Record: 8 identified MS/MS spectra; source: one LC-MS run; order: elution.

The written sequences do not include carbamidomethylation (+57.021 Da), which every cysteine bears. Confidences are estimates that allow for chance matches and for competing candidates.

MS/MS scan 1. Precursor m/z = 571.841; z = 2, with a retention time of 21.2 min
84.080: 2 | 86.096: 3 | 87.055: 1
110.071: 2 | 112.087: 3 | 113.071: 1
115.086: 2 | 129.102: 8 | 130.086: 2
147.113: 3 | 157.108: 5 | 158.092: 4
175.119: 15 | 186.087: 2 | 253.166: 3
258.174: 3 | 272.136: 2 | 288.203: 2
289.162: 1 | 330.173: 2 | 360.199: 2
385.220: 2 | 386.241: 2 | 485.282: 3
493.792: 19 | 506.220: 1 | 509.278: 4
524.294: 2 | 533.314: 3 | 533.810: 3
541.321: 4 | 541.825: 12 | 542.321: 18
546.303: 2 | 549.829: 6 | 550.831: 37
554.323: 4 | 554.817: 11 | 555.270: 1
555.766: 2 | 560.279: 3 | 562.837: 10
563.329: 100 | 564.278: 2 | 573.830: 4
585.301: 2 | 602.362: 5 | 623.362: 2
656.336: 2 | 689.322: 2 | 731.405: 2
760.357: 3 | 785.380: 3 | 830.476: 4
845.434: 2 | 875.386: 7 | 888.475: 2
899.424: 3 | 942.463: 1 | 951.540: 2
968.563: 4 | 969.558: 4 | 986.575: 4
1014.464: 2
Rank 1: RRVEVLTNR
Estimated probability: 98%
Peak assignments: 86.096 L/I immonium, 87.055 N immonium, 112.087 R-NH3 immonium, 157.108 y1-H2O, 158.092 y1-NH3, 175.119 y1, 272.136 y2-NH3, 289.162 y2, 485.282 y4-H2O, 493.792 y8^2, 524.294 b4-NH3, 541.321 b4, 562.837 prec-H2O^2, 563.329 prec-NH3^2, 602.362 y5, 623.362 b5-NH3, 731.405 y6, 830.476 y7, 951.540 b8-NH3, 968.563 b8, 969.558 b8 M+1, 986.575 y8
Probable second peptide in the scan: LRDAEAENAR [z=2] - 360.199 y3, 385.220 b3, 560.279 y5, 585.301 b5, 656.336 b6, 689.322 y6, 760.357 y7, 785.380 b7, 875.386 y8, 899.424 b8

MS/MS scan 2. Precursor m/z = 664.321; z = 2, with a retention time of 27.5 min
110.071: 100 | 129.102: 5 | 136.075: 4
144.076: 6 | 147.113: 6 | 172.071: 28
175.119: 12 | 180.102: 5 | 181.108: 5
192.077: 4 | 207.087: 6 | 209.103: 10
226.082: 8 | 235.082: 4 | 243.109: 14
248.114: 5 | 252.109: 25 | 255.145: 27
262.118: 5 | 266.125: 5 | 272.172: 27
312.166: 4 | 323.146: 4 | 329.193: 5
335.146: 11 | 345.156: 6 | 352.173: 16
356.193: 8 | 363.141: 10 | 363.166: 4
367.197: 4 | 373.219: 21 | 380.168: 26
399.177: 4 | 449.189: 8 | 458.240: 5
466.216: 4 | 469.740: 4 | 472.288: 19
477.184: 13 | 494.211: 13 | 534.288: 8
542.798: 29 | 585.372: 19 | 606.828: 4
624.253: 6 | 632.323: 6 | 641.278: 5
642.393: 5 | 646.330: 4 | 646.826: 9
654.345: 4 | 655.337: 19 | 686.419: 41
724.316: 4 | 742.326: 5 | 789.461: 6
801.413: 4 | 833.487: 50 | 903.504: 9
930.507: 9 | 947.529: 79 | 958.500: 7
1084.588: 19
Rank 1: IM(ox)EHFSSIGYK
Estimated probability: 90%
Peak assignments: 110.071 H immonium, 129.102 y1-H2O, 136.075 Y immonium, 147.113 y1, 367.197 y3, 469.740 y8^2, 632.323 prec-CH4SO^2, 654.345 y6, 801.413 y7

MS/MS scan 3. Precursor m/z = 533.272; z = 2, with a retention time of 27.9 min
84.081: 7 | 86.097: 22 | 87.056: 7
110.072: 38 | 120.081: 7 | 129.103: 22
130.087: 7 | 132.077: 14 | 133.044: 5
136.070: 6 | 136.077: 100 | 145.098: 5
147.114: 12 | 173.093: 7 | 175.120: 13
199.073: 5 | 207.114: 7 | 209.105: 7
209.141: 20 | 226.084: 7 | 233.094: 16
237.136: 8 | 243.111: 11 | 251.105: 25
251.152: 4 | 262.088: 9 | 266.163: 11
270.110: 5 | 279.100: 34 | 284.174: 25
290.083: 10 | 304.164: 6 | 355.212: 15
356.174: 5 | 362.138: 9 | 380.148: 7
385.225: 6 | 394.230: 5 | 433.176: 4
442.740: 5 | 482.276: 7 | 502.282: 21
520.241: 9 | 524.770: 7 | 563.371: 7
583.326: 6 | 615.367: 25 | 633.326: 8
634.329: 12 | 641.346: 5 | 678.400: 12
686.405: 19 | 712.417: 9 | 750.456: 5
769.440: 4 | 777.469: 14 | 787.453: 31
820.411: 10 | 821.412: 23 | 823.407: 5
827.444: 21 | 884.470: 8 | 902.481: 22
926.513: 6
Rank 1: YDTALFAHK
Estimated probability: 99%
Peak assignments: 84.081 K-NH3 immonium, 86.097 L/I immonium, 110.072 H immonium, 120.081 F immonium, 129.103 y1-H2O, 130.087 y1-NH3, 136.077 Y immonium, 145.098 int(TA-CO), 147.114 y1, 173.093 int(TA), 209.105 int(AH), 251.105 a2, 266.163 y2-H2O, 279.100 b2, 284.174 y2, 355.212 y3, 356.174 int(FAH), 362.138 b3-H2O, 380.148 b3, 385.225 y7-H2O^2, 394.230 y7^2, 433.176 b4-H2O, 442.740 y8-H2O^2, 502.282 y4, 615.367 y5, 686.405 y6, 769.440 y7-H2O, 787.453 y7, 884.470 y8-H2O, 902.481 y8

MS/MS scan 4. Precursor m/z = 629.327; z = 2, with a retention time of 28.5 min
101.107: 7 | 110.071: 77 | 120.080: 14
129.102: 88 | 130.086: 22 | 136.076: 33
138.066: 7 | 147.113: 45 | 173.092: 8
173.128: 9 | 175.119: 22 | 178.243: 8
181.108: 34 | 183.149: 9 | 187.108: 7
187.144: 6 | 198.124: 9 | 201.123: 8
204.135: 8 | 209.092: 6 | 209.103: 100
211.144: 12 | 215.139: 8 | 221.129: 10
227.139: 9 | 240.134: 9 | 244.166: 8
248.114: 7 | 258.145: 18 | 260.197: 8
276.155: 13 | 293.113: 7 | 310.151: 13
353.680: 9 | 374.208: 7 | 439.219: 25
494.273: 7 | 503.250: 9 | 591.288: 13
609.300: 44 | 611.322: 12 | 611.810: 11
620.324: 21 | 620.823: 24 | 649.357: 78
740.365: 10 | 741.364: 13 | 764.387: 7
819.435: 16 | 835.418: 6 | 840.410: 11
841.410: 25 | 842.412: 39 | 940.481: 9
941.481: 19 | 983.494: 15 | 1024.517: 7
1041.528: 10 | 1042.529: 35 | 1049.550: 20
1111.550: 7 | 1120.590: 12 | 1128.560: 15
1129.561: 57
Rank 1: HATLADPLYEK
Estimated probability: 99%
Peak assignments: 101.107 K immonium, 110.071 H immonium, 129.102 y1-H2O, 130.086 y1-NH3, 136.076 Y immonium, 147.113 y1, 173.092 int(AT), 181.108 a2, 183.149 int(PL-CO), 187.144 int(TL-CO), 209.103 b2, 211.144 int(PL), 215.139 int(TL), 258.145 y2-H2O, 276.155 y2, 293.113 int(YE), 310.151 b3, 353.680 b7^2, 374.208 int(PLY), 439.219 y3, 494.273 b5, 503.250 int(PLYE), 591.288 b6-H2O, 609.300 b6, 620.324 prec-H2O^2, 620.823 prec-H2O^2 M+1, 649.357 y5, 764.387 y6, 819.435 b8, 835.418 y7, 1049.550 y9, 1111.550 b10, 1120.590 y10

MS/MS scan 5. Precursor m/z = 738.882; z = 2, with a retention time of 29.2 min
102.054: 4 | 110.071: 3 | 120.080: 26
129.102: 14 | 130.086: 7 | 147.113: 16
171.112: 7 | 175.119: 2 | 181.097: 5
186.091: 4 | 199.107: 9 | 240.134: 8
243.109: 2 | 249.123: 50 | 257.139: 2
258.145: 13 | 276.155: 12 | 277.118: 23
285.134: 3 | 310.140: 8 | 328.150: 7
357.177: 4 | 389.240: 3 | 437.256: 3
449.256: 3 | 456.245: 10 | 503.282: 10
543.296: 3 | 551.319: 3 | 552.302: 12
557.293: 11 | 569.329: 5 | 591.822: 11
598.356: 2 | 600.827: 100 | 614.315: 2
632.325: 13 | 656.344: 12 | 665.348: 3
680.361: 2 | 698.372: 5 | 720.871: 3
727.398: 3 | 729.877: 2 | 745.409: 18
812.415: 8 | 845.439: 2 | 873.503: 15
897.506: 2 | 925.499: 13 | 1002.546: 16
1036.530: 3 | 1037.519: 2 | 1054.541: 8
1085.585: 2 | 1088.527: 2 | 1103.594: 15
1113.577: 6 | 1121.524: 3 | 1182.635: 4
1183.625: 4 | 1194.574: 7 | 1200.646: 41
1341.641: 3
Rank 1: FEPTEKIENIEK
Estimated probability: 99%
Peak assignments: 102.054 E immonium, 120.080 F immonium, 129.102 y1-H2O, 130.086 y1-NH3, 147.113 y1, 171.112 int(PT-CO), 181.097 int(PT-H2O), 199.107 int(PT), 249.123 a2, 258.145 y2-H2O, 276.155 y2, 277.118 b2, 310.140 int(EPT-H2O), 328.150 int(EPT), 357.177 int(IEN), 389.240 y3, 437.256 y7^2, 456.245 int(PTEK), 503.282 y4, 543.296 y9-H2O^2, 552.302 y9^2, 569.329 int(PTEKI), 591.822 y10-H2O^2, 600.827 y10^2, 614.315 y5-H2O, 632.325 y5, 656.344 y11-H2O^2, 665.348 y11^2, 698.372 int(PTEKIE), 727.398 y6-H2O, 729.877 prec-H2O^2, 745.409 y6, 845.439 b7, 873.503 y7, 1002.546 y8, 1085.585 y9-H2O, 1088.527 b9, 1103.594 y9, 1182.635 y10-H2O, 1183.625 y10-NH3, 1200.646 y10

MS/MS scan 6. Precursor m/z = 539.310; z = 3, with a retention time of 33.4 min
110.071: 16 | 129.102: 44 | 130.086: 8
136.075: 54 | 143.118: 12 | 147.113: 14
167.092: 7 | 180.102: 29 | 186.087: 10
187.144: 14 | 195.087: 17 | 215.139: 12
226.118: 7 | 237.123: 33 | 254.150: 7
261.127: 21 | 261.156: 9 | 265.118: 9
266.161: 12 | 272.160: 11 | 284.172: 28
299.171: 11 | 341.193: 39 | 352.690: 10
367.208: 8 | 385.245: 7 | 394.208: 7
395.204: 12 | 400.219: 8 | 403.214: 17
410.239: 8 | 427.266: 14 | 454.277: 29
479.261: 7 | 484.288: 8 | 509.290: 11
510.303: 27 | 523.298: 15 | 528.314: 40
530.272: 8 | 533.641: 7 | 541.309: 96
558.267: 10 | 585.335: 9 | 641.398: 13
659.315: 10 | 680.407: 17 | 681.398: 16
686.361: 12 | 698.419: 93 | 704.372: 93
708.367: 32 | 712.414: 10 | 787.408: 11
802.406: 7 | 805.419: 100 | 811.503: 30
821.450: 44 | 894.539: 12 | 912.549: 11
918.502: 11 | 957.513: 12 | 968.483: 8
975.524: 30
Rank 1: KNAITLGLTYSLGHK
Estimated probability: 99%
Peak assignments: 110.071 H immonium, 129.102 y1-H2O, 130.086 y1-NH3, 136.075 Y immonium, 147.113 y1, 167.092 int(GH-CO), 186.087 int(NA), 187.144 int(IT-CO), 195.087 int(GH), 215.139 int(IT), 226.118 b2-NH3, 237.123 int(TY-CO), 254.150 int(TLG-H2O), 265.118 int(TY), 266.161 y2-H2O, 272.160 int(TLG), 284.172 y2, 299.171 int(NAI), 341.193 y3, 352.690 y6^2, 385.245 int(ITLG), 394.208 y7-H2O^2, 395.204 int(SLGH), 400.219 int(NAIT), 403.214 y7^2, 410.239 b4-NH3, 427.266 b4, 454.277 y4, 479.261 y9-H2O^2, 510.303 b5-H2O, 523.298 y5-H2O, 528.314 b5, 541.309 y5, 641.398 b6, 680.407 b7-H2O, 681.398 b7-NH3, 686.361 y6-H2O, 698.419 b7, 704.372 y6, 787.408 y7-H2O, 805.419 y7, 811.503 b8, 894.539 b9-H2O, 912.549 b9, 918.502 y8, 957.513 y9-H2O, 975.524 y9

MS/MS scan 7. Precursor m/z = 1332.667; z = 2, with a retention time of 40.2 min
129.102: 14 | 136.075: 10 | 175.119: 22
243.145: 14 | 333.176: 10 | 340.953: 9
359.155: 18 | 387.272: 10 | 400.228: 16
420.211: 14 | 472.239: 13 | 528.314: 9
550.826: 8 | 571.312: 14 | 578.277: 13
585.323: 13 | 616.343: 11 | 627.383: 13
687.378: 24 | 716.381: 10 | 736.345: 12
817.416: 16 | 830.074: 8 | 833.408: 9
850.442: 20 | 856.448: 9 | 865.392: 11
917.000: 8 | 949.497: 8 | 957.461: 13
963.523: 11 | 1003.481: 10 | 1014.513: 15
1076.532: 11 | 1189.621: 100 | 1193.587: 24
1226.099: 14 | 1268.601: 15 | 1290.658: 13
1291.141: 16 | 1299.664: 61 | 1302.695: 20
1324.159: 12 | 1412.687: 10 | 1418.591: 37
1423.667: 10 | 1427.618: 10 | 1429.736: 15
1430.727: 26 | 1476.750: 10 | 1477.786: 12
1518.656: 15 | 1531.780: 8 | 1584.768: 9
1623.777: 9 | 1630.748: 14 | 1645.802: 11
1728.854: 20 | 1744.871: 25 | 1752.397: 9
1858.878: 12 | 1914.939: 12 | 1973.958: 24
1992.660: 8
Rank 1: KNTIAVNDGM(ox)QSSIPEIYAGGDIVR
Estimated probability: 99%
Peak assignments: 136.075 Y immonium, 175.119 y1, 243.145 b2, 387.272 y3, 528.314 b5, 616.343 y6, 627.383 b6, 687.378 y7, 833.408 y8-NH3, 850.442 y8, 856.448 b8, 963.523 y9, 1189.621 y11, 1302.695 y12, 1324.159 prec-NH3^2, 1476.750 y14, 1973.958 y19-CH4SO
Probable second peptide in the scan: LVSGVDIWM(ox)NTPTRPLEASGTSGEK [z=2] - 333.176 y3, 420.211 y4, 571.312 b6, 578.277 y6, 736.345 y8, 865.392 y9, 1429.736 y14

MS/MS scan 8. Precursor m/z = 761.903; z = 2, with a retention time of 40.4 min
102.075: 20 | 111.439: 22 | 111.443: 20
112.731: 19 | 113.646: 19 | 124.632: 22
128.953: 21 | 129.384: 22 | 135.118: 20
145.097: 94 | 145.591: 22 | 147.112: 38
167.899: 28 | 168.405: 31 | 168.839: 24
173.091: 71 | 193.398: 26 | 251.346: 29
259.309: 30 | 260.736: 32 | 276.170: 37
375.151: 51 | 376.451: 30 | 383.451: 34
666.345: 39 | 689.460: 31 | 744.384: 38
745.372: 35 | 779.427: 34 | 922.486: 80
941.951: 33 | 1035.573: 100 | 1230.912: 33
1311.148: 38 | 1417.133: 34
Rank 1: TASDLLELEEFKK
Estimated probability: 90%
Peak assignments: 145.097 a2, 147.112 y1, 173.091 b2, 375.151 b4, 922.486 y7, 1035.573 y8

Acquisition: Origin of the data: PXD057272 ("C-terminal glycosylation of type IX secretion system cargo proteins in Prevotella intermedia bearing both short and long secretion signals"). The sample was taken from Prevotella intermedia ATCC 25611 = DSM 20706. Sample details: strain: ATCC 25611; medium: brain-heart infusion and tryptic soy broth with hemin, vitamin K and cysteine; time: 24 h growth. Digestion was done with trypsin. The spectra were recorded on Orbitrap Fusion Lumos.